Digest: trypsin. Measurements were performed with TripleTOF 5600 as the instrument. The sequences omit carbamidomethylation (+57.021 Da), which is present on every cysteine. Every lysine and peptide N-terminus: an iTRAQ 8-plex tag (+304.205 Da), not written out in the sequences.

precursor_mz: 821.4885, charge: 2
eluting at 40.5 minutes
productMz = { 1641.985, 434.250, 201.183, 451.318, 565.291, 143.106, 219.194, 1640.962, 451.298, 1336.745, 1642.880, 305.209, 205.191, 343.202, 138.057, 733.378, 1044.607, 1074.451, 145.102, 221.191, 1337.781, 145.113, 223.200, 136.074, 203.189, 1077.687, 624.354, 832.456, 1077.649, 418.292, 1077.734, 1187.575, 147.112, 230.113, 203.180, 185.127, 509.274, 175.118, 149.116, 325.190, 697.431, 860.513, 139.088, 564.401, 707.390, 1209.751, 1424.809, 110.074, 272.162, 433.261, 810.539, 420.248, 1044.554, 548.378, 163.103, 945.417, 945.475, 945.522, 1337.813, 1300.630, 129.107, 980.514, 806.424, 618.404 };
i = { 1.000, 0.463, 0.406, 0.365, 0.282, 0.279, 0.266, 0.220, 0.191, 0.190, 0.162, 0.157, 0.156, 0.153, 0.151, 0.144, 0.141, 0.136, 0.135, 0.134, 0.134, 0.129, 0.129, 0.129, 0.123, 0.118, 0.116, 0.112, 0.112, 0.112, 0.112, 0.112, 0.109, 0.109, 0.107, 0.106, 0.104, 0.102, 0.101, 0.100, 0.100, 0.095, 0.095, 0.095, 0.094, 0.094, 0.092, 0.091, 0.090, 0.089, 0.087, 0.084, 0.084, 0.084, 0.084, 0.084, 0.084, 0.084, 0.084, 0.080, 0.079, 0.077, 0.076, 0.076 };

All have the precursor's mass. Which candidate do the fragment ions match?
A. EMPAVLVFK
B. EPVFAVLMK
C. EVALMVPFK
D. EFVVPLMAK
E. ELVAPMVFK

(A)
A count of matched b and y ions gives 9 for A, 2 for B, 3 for C, 2 for D and 4 for E.

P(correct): 99%
Assignments: [(451.318, "y1"), (810.539, "y4"), (1077.687, "y7"), (434.250, "b1"), (565.291, "b2"), (733.378, "b4"), (832.456, "b5"), (945.522, "b6"), (1044.607, "b7"), (305.209, "tag ion")]